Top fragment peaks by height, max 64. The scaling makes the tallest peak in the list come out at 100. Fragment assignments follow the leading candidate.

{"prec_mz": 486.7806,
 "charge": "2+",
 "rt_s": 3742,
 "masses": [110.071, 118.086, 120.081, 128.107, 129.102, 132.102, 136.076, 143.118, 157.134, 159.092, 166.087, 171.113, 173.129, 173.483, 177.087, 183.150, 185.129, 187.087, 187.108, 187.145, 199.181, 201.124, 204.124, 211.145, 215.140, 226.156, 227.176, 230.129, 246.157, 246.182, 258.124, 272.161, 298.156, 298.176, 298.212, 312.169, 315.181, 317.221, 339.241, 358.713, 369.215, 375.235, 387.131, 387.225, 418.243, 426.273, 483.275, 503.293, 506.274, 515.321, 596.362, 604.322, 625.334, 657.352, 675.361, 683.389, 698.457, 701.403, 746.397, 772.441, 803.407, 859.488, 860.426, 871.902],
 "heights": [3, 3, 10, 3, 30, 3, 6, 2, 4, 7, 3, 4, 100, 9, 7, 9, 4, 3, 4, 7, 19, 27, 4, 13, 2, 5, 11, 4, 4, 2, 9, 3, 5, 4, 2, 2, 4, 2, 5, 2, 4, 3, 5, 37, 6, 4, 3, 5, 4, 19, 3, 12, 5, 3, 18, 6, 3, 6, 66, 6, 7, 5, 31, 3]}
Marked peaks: 159.092: imm. W, 173.129: a2, 177.087: y2, 201.124: b2, 272.161: b3, 298.176: int(PLS), 339.241: int(KPL), 369.215: y4-H2O, 387.225: y4, 426.273: int(KPLS), 483.275: int(AWKP), 515.321: y5, 683.389: b6, 701.403: y6, 772.441: y7
Match: SLAWKPLSA
Conf.: confident, 99%
Modifications: none; Elemental formula: C46H73N11O12; Precursor error: +2.7 ppm; Explained intensity: 39%; Backbone bonds with an ion: 6 of 8; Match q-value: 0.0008; Order not fixed by the main ion series: S1-L2, S8-A9

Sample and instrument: Sample source (organism): Homo sapiens. Sample conditions: run type: fraction series; strain: SK-N-MC expressing HLA-A*02:01; material: cells; health: Ewing sarcoma; treatment: untreated; extract: HLA class I peptides (bb7.2 immunoprecipitation); fraction: 1. Peptides analyzed as is, no protease digest. The experiment used Orbitrap Fusion as its mass spectrometer.